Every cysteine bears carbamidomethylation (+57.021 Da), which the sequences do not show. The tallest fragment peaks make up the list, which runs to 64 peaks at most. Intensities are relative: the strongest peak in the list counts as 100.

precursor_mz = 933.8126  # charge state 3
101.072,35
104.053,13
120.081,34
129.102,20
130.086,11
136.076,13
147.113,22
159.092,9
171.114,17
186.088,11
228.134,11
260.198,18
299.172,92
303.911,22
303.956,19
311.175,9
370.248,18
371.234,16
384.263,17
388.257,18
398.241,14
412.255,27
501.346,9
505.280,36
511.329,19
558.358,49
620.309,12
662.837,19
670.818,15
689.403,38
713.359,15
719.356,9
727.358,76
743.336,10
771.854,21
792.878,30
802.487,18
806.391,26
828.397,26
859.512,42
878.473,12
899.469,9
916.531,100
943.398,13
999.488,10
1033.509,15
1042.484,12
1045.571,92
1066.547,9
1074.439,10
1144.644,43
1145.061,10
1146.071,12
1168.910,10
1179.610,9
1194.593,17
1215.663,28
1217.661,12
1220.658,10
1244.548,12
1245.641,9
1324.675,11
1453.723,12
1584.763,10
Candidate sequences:
1. LGQIVADAGHSFQEMAVEGGIMGIQIK (confidence 0.99)
Modifications: none
Molecular formula: C122H199N33O38S2
Monoisotopic mass: 2798.4095 Da
Cleavages seen: 18 of 26
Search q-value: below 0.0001
Protein match: P2X purinoceptor 4 (P2rx4, Q9JJX6)
Position in protein: 232-258
Order taken from the database: L1-G2, A6-Q13
Marked peaks:
* 916.53 = y9
* 299.17 = b3
* 1045.57 = y10
* 727.36 = b14++
* 558.36 = y5
* 1144.64 = y11
* 859.51 = y8
* 689.40 = y6
* 101.07 = Q immonium
* 120.08 = F immonium
* 792.88 = b15++
* 1215.66 = y12
* 412.26 = b4
* 828.40 = b16++
* 147.11 = y1
* 129.10 = y1-H2O
* 662.84 = b13++
* 511.33 = b5
* 370.25 = y3-H2O
* 260.20 = y2
* 388.26 = y3
* 802.49 = y7
* 384.26 = a4
* 1194.59 = y23++
* 171.11 = b2
* 371.23 = y3-NH3
* 398.24 = internal-GQIV
* 104.05 = M immonium
* 1453.72 = b14
* 130.09 = y1-NH3
* 186.09 = internal-GQ
* 228.13 = internal-GGI
* 1324.68 = b13
* 1584.76 = b15
* 1145.06 = y22++
* 999.49 = b20++
* 501.35 = y4

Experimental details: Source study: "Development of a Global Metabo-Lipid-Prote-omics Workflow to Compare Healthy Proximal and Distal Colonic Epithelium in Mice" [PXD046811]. The analysed material came from Mus musculus. The sample: genotype: wild type; health: healthy. Enzyme used for proteolysis: trypsin. MS/MS on Q Exactive HF-X, fragmentation by HCD.